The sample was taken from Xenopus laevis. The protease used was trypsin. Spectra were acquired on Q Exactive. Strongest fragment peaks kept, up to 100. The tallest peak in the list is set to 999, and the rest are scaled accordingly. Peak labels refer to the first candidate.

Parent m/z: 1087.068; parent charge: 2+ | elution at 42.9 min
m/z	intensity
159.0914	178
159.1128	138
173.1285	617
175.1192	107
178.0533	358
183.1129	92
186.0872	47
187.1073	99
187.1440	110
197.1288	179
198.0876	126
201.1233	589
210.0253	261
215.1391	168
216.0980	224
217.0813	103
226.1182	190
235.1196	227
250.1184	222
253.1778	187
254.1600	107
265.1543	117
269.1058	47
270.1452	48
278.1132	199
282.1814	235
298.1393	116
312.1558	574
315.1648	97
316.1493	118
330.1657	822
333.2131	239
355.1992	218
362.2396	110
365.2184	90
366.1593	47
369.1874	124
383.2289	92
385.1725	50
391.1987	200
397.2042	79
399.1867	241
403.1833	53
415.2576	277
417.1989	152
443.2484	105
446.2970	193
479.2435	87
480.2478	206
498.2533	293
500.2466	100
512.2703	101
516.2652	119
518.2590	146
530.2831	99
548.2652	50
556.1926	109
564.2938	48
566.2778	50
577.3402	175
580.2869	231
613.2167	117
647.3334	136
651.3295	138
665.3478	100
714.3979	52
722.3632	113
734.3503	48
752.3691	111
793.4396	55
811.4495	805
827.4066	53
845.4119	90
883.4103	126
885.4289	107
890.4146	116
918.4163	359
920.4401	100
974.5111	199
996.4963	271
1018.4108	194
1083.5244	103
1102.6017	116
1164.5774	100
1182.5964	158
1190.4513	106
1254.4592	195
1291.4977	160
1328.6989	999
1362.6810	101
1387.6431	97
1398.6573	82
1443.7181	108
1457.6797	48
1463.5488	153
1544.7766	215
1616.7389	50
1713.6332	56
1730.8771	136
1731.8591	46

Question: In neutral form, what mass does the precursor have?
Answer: It is 2172.121 Da, since (m/z − 1.00728) × 2 gives that value.

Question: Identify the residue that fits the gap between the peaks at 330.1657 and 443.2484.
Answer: Delta = 113.0827; match: leucine or isoleucine (L/I) (residue mass 113.0841).

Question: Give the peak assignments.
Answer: 333.2131 y(3) +SVK | 446.2970 y(4) +L | 577.3402 y(5) +M | 714.3979 y(6) +H | 811.4495 y(7) +P | 974.5111 y(8) +Y | 1102.6017 y(9) +K | 1328.6989 y(11) +PE | 1443.7181 y(12) +D | 722.3632 y(12) 2+ | 1544.7766 y(13) +T | 1730.8771 y(15) +SV | 215.1391 b(2) +LT | 330.1657 b(3) +D | 443.2484 b(4) +I | 530.2831 b(5) +S | 845.4119 b(8) +VTD | 1362.6810 b(12) | 793.4396 y(7)-H2O | 197.1288 b(2)-H2O | 312.1558 b(3)-H2O | 512.2703 b(5)-H2O | 827.4066 b(8)-H2O | 1182.5964 b(11)-NH3 | 187.1440 a(2) | 415.2576 a(4) | 298.1393 internal DIS-H2O | 316.1493 internal DIS | 355.1992 internal PEK | 366.1593 internal PHM | 403.1833 internal SVTD | 417.1989 internal TDIS | 479.2435 internal PHML | 518.2590 internal PEKY | 566.2778 internal PHMLS | 665.3478 internal PHMLSV | 752.3691 internal PEKYPH

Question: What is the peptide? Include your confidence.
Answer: LTDISVTDPEKYPHMLSVK
Estimated confidence: 0.99
Further peaks fit a co-eluting peptide: NYLASYGDTGDYC(cam)DNYQR (2+, m/z 1087.94): 175.1192 y(1) | 278.1132 b(2) | 391.1987 b(3) | 580.2869 y(4) | 1018.4108 y(7) | 1190.4513 y(9) | 1291.4977 y(10) | 1463.5488 y(12) | 1713.6332 y(14)